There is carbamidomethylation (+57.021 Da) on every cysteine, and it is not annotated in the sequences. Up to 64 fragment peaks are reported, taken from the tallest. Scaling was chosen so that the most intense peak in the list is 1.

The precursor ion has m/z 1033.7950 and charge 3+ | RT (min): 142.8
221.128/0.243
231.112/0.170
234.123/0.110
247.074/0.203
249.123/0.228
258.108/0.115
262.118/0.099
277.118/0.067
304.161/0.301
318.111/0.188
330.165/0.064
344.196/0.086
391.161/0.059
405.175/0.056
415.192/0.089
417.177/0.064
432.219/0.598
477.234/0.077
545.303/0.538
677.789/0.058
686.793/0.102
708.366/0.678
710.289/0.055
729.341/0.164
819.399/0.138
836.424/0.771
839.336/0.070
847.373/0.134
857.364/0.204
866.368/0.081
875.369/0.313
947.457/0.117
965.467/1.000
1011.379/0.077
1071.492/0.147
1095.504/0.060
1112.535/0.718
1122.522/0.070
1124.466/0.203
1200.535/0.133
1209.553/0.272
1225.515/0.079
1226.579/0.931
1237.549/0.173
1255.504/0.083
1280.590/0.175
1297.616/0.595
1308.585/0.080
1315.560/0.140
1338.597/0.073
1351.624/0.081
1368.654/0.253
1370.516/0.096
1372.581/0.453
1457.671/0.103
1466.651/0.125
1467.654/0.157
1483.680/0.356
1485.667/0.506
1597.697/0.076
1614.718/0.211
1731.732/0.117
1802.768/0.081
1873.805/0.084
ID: FTLDCTHPVEDGIMDAANFEQYLQER
Estimated confidence: 0.99
Matched intensity: 91%
Protein's organism: Dicentrarchus labrax
Observed mass: 3098.363 Da
Order taken from the database: F1-T2, L3-D4, C5-H7, P8-V9, E25-R26
Fragment assignments: 221.128 -> a2, 231.112 -> b2-18, 234.123 -> internal NF-28, 247.074 -> internal MD, 249.123 -> b2, 258.108 -> internal EQ, 262.118 -> internal NF, 277.118 -> internal FE, 304.161 -> y2, 318.111 -> internal MDA, 330.165 -> internal TLD, 344.196 -> b3-18, 391.161 -> internal NFE, 405.175 -> internal FEQ, 415.192 -> y3-17, 417.177 -> internal DGIM, 432.219 -> y3, 477.234 -> b4, 545.303 -> y4, 677.789 -> b12-18^2, 686.793 -> b12^2, 708.366 -> y5, 819.399 -> y6-17, 836.424 -> y6, 847.373 -> a7, 857.364 -> b7-18, 866.368 -> b15^2, 875.369 -> b7, 947.457 -> y7-18, 965.467 -> y7, 1071.492 -> b9, 1095.504 -> y8-17, 1112.535 -> y8, 1200.535 -> b10, 1209.553 -> y9-17, 1226.579 -> y9, 1280.590 -> y10-17, 1297.616 -> y10, 1315.560 -> b11, 1351.624 -> y11-17, 1368.654 -> y11, 1372.581 -> b12, 1457.671 -> a13, 1466.651 -> y12-17, 1467.654 -> b13-18, 1483.680 -> y12, 1485.667 -> b13, 1597.697 -> y13-17, 1614.718 -> y13, 1731.732 -> b15, 1802.768 -> b16, 1873.805 -> b17

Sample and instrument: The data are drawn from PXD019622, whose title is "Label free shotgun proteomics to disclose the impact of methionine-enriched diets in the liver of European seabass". Sample organism: Dicentrarchus labrax. The sample: material: liver; time: 85 days of feeding. For digestion, trypsin was used. These spectra were measured on Q Exactive.